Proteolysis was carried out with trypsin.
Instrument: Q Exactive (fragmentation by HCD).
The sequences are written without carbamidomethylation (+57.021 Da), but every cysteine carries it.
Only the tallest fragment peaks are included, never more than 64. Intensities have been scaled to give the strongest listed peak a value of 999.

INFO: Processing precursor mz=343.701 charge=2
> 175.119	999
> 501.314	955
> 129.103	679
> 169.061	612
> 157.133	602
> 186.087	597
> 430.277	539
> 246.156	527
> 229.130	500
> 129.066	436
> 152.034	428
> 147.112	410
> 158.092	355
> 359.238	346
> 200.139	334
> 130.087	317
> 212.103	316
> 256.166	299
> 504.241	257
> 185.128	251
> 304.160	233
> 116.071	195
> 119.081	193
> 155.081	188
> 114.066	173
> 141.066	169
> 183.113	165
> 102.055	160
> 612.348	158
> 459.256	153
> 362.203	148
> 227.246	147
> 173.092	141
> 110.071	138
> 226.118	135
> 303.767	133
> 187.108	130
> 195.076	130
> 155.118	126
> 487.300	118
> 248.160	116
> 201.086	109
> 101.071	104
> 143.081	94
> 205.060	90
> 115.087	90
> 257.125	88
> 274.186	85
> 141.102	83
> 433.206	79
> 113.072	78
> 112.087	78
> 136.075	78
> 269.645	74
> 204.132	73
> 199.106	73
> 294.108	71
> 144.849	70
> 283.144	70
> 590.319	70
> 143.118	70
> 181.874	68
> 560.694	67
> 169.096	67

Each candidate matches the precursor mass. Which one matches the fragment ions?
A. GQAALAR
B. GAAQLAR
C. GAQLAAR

Answer: A (GQAALAR).

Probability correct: 0.95
Peak labels: immonium Q (101.071) | immonium R-17 (112.087) | a2 (158.092) | b2-17 (169.061) | y1 (175.119) | b2 (186.087) | a3 (229.130) | y2 (246.156) | int AAL (256.166) | b3 (257.125) | y3 (359.238) | y4 (430.277) | y5 (501.314) | y6-17 (612.348)